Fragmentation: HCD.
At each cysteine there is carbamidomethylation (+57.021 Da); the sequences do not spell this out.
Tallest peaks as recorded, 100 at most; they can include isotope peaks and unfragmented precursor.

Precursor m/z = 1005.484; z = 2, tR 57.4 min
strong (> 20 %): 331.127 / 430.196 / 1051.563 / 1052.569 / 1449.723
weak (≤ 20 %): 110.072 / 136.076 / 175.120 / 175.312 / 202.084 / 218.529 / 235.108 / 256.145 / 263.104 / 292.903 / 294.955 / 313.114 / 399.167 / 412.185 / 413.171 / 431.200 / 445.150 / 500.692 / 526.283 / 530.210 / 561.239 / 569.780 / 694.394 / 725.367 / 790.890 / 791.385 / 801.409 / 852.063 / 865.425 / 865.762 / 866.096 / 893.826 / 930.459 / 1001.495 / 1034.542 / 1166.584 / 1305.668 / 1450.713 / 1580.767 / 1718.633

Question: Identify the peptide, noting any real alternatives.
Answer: NSEVMPWDPPYYSGVIR (0.99)

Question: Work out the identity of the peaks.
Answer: [(175.12, "y1"), (694.39, "y6"), (1051.56, "y9"), (526.28, "y9++"), (1166.58, "y10"), (1449.72, "y12"), (725.37, "y12++"), (1580.77, "y13"), (790.89, "y13++"), (202.08, "b2"), (331.13, "b3"), (430.20, "b4"), (561.24, "b5"), (1034.54, "y9-NH3"), (313.11, "b3-H2O"), (412.19, "b4-H2O"), (413.17, "b4-NH3"), (399.17, "internal PWD"), (530.21, "internal MPWD"), (136.08, "Imm-Y"), (431.20, "b4 isotope"), (791.39, "y13++ isotope"), (1052.57, "y9 isotope")]

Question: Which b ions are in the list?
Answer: b2, b3, b4 and b5.

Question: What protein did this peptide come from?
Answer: Mitochondrial intermediate peptidase (MIPEP, Q99797), residues 350 to 366.

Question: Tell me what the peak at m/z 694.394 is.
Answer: m/z: 694.394 | Ion: y6 | Description: the last 6 residues (YSGVIR), charge 1+